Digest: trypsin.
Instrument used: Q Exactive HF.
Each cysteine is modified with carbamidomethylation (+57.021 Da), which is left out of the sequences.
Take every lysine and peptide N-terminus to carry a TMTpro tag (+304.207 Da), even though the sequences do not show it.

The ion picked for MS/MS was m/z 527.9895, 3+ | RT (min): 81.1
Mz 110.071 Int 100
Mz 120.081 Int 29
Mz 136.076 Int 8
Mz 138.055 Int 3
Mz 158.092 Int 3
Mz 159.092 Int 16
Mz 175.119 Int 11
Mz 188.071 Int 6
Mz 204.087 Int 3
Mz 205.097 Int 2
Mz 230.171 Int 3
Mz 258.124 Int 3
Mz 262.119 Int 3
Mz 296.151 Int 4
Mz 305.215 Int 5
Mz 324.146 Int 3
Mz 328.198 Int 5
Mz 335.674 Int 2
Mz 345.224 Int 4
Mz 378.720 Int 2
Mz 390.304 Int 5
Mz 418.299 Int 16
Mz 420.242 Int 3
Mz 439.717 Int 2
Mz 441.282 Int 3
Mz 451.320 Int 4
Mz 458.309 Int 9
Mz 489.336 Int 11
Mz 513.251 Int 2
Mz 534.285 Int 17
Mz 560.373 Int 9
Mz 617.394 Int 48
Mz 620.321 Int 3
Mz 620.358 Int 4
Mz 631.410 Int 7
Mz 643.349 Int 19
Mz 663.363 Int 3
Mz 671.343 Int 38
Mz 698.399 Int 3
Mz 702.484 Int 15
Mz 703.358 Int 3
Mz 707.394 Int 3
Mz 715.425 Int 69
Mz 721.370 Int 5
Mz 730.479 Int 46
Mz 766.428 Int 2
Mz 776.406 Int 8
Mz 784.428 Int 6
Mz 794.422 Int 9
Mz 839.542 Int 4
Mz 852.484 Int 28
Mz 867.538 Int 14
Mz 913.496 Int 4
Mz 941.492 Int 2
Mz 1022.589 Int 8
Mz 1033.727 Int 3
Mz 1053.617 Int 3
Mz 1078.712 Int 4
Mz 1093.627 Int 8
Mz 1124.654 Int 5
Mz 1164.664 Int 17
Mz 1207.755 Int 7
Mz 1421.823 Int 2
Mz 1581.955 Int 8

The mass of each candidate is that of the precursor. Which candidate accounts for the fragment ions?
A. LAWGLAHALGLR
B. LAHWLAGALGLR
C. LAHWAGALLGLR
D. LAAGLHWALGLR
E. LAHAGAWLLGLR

Final answer: D, LAAGLHWALGLR.

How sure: 99%
Fragment assignments:
- 110.071: imm(H)
- 158.092: y1-NH3
- 159.092: imm(W)
- 175.119: y1
- 258.124: internal-WA
- 296.151: internal-HW-CO
- 305.215: intact tag
- 324.146: internal-HW
- 328.198: y3-NH3
- 345.224: y3
- 390.304: a1
- 418.299: b1
- 441.282: y4-NH3
- 458.309: y4
- 489.336: b2
- 560.373: b3
- 617.394: b4
- 698.399: y6-NH3
- 702.484: a5
- 715.425: y6
- 730.479: b5
- 839.542: a6
- 852.484: y7
- 867.538: b6
- 1022.589: y9
- 1053.617: b7
- 1093.627: y10
- 1124.654: b8
- 1164.664: y11
- 1581.955: parent